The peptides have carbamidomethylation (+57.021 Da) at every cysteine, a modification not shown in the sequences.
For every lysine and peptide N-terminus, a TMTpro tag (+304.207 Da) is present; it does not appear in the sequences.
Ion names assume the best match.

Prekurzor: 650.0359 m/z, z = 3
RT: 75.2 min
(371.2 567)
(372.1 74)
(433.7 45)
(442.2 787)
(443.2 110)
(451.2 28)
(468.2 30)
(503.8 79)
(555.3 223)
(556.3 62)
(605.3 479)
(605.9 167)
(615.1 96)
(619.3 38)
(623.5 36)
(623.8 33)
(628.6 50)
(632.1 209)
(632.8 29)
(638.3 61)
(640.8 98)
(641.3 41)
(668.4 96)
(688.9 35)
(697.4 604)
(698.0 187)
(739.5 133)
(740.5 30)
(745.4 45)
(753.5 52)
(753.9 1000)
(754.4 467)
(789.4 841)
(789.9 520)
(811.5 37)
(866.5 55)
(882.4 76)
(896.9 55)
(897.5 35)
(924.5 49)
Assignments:
* 371.2 = y3
* 442.2 = y4
* 555.3 = y5
* 668.4 = y6
* 739.5 = y7
* 924.5 = y9
* 866.5 = b6
* 605.3 = b10^2+
* 640.8 = b11^2+
* 697.4 = b12^2+
* 753.9 = b13^2+
* 789.4 = b14^2+
* 503.8 = b8-18^2+
* 372.1 = y3 13C
* 443.2 = y4 13C
* 556.3 = y5 13C
* 740.5 = y7 13C
Peptide: FTGANASANAALLAPVR
Confidence in the match: 0.99
Alternative assignments: none found
Modified residues: only the fixed ones; Chemical formula: C80[13C]7H143N23[15N]2O25; Precursor error: -0.2 ppm; Share of listed intensity explained: 69%; Backbone bonds with an ion: 7 of 16; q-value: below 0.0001; Precursor neutral mass: 1947.086 Da; Order not shown by the fragments: F1-A6, S7-A8, N9-A10, P15-R17

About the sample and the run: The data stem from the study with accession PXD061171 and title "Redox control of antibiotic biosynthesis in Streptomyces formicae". The origin of the sample is Streptomyces formicae. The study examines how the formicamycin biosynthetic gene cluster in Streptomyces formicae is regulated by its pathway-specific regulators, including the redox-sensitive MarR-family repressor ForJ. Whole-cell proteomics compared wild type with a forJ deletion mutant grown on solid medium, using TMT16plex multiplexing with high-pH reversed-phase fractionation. The sample: material: whole-cell biomass; medium: SFM agar; time: 5 days growth. The proteins underwent trypsin digestion. Instrument: Orbitrap Eclipse (fragmentation by CID). MS2 resolution: low (0.5 m/z tolerance).